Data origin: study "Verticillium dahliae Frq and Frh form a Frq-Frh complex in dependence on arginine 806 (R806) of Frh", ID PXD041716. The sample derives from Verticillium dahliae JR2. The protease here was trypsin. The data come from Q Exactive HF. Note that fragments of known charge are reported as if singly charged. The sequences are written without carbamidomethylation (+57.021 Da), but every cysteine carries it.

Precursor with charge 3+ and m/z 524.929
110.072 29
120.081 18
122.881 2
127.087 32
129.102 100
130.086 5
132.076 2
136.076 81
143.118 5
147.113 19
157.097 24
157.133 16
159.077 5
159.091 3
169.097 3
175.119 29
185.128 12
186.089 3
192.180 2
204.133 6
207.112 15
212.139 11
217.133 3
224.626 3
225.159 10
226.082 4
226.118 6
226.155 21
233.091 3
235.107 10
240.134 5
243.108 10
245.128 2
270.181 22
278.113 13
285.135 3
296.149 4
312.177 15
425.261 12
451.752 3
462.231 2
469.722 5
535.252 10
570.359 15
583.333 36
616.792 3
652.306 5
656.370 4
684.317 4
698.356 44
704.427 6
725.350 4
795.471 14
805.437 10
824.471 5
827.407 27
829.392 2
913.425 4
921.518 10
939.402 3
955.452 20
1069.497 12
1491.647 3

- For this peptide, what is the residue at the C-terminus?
  Arginine (R).

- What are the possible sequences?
  GVLAYNQEDGTLHR
Match probability: 99%

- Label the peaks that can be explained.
  110.072: imm(H); 129.102: a(2); 136.076: imm(Y); 157.097: b(2); 157.133: int. LA-CO; 159.077: int. GT; 175.119: y(1); 185.128: int. LA; 207.112: int. AY-CO; 235.107: int. AY; 243.108: int. NQ; 270.181: b(3); 278.113: int. YN; 312.177: y(2); 425.261: y(3); 462.231: int. LAYN; 469.722: y(8)-NH3++; 535.252: y(9)++; 583.333: y(5); 616.792: y(10)++; 652.306: y(11)++; 698.356: y(6); 827.407: y(7); 955.452: y(8); 1069.497: y(9)

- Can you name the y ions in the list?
  y1, y2, y3, y5, y6, y7, y8, y9, y10 and y11.

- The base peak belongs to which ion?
  m/z 129.102 corresponds to a(2), i.e. the first 2 residues (GV), charge 1+, minus CO.